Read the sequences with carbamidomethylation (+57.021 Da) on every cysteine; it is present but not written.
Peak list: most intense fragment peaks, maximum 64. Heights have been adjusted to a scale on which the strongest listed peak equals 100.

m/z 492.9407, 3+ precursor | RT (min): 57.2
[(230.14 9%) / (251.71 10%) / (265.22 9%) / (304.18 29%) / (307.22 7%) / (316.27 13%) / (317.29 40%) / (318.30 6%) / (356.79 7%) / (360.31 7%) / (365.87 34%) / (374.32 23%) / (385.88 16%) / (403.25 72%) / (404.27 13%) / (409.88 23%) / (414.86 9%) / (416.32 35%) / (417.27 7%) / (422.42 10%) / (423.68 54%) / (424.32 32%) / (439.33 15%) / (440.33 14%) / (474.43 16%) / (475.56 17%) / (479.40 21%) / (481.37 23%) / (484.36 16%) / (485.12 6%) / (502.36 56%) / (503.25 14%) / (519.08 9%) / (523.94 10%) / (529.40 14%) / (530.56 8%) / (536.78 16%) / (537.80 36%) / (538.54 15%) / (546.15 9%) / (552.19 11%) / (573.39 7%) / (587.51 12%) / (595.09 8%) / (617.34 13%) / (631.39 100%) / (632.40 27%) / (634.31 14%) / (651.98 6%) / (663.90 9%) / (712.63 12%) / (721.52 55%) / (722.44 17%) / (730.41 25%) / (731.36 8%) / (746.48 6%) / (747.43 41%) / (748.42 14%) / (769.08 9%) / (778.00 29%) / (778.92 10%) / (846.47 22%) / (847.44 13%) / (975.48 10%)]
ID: TKSWMLVEVVER 99%
Modified residues: none | Molecular formula: C66H109N17O19S | Theoretical neutral mass: 1475.7806 Da | Matched intensity: 59% | Cleavages seen: 9 of 11 | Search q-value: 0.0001 | Order not shown by the fragments: T1-K2, W4-M5
Fragment ions: 304.18: y(2)+ | 403.25: y(3)+ | 502.36: y(4)+ | 251.71: y(4)++ | 631.39: y(5)+ | 316.27: y(5)++ | 730.41: y(6)+ | 365.87: y(6)++ | 422.42: y(7)++ | 230.14: b(2)+ | 317.29: b(3)+ | 634.31: b(5)+ | 747.43: b(6)+ | 374.32: b(6)++ | 846.47: b(7)+ | 423.68: b(7)++ | 975.48: b(8)+ | 537.80: b(9)++ | 587.51: b(10)++ | 651.98: b(11)++ | 484.36: y(4)-H2O+ | 356.79: y(6)-H2O++ | 617.34: b(5)-NH3+ | 414.86: b(7)-H2O++ | 404.27: y(3)+ 13C | 632.40: y(5)+ 13C | 731.36: y(6)+ 13C | 748.42: b(6)+ 13C | 847.44: b(7)+ 13C

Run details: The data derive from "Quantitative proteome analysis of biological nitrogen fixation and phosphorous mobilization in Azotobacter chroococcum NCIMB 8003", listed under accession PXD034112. Experimental condition: organism: Azotobacter chroococcum; strain: NCIMB 8003; material: cells. The peptides come from proteins digested with trypsin. The peptide ions were fragmented by CID; the mass spectrometer was Orbitrap Fusion. MS2 resolution: low (0.5 m/z tolerance).